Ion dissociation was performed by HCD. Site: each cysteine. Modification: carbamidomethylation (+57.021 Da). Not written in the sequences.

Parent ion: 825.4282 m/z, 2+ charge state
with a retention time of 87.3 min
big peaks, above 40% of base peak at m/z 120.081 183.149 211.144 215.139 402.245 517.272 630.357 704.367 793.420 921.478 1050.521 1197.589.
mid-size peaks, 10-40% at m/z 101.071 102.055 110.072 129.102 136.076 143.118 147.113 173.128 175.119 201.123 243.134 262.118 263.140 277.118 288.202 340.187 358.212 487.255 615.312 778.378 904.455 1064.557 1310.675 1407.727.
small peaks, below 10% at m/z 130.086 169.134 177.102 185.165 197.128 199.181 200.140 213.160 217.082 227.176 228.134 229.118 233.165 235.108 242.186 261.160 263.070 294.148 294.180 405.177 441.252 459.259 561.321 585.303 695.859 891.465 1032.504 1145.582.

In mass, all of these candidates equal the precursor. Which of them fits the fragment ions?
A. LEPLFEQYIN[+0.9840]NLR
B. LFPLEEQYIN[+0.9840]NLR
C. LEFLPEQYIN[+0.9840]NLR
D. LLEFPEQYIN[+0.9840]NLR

Option A. Series b and y, matched ions: 14 for A, 10 for B, 11 for C and 9 for D.

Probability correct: 0.95
Fragment annotation: 175.119 = y1+ | 288.202 = y2+ | 402.245 = y3+ | 517.272 = y4+ | 630.357 = y5+ | 793.420 = y6+ | 921.478 = y7+ | 1050.521 = y8+ | 1197.589 = y9+ | 1310.675 = y10+ | 1407.727 = y11+ | 704.367 = y11++ | 243.134 = b2+ | 340.187 = b3+ | 904.455 = y7-NH3+ | 1032.504 = y8-H2O+ | 695.859 = y11-NH3++ | 215.139 = a2+ | 183.149 = int(PL-CO) | 200.140 = int(NL-CO) | 201.123 = int(IN[+0.9840]-CO) | 211.144 = int(PL) | 228.134 = int(NL) | 229.118 = int(IN[+0.9840]) | 233.165 = int(LF-CO) | 261.160 = int(LF) | 277.118 = int(FE) | 358.212 = int(PLF) | 405.177 = int(FEQ) | 487.255 = int(EPLF) | 615.312 = int(PLFEQ) | 778.378 = int(PLFEQY) | 101.071 = imm Q | 102.055 = imm E | 120.081 = imm F | 136.076 = imm Y